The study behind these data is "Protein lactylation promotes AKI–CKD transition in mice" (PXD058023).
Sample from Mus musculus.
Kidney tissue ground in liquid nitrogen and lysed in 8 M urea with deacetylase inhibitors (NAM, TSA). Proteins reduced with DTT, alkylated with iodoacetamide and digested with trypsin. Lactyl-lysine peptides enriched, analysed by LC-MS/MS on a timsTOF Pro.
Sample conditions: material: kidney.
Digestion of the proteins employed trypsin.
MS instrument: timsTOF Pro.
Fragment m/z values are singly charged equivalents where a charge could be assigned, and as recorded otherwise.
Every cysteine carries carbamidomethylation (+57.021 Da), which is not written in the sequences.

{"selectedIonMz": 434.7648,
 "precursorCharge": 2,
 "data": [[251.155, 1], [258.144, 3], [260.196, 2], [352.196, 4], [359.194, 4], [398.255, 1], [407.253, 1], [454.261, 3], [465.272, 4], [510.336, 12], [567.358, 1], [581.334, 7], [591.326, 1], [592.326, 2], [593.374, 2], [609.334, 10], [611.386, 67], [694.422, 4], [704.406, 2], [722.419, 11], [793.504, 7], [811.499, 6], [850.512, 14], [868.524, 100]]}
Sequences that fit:
1. GK[Lactyl]TLHIK (0.75)
2. another sequence or form (0.25)
Annotation: 258.144 -> b2+ | 260.196 -> y2+ | 352.196 -> internal-TLH | 359.194 -> b3+ | 454.261 -> b4-H2O+ | 510.336 -> y4+ | 591.326 -> b5-H2O+ | 593.374 -> y5-H2O+ | 609.334 -> b5+ | 611.386 -> y5+ | 694.422 -> a6+ | 704.406 -> b6-H2O+ | 722.419 -> b6+ | 811.499 -> y6+ | 868.524 -> p+